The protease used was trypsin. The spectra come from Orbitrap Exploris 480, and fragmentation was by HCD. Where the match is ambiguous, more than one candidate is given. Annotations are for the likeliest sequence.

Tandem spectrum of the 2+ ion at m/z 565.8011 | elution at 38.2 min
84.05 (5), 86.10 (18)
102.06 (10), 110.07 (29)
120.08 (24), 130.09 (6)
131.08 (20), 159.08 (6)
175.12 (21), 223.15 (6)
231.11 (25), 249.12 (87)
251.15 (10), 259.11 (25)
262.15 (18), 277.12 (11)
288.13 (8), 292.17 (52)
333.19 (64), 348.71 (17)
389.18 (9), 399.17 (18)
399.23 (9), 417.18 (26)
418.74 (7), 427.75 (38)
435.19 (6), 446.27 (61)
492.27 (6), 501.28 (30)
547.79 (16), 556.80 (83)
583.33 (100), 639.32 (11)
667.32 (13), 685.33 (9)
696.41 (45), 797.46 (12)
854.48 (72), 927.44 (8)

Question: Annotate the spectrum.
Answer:
ion	m/z
imm. E-H2O	84.05
imm. L/I	86.10
a1	102.06
imm. H	110.07
imm. F	120.08
int GT-CO	131.08
int GT	159.08
y1	175.12
int LH-CO	223.15
a2	249.12
int LH	251.15
b2-H2O	259.11
y2	262.15
b2	277.12
y5^2	292.17
y3	333.19
y6^2	348.71
y7^2	399.23
b4-H2O	417.18
y8-H2O^2	418.74
y8^2	427.75
b4	435.19
y4	446.27
y9-H2O^2	492.27
y9^2	501.28
parent-H2O^2	556.80
y5	583.33
b6-H2O	667.32
b6	685.33
y6	696.41
y7	797.46
y8	854.48

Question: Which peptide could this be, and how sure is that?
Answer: EFGTLHIASR
ID confidence: 99%
Other possibilities: none

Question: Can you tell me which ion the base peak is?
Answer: Identity of m/z 583.33: y5 - the last 5 residues (HIASR), charge 1+.

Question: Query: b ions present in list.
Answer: b2, b4 and b6.

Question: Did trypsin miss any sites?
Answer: No, none.

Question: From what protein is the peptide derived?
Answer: Carboxynorspermidine dehydrogenase (Pden_2955, A1B695), residues 27 to 36.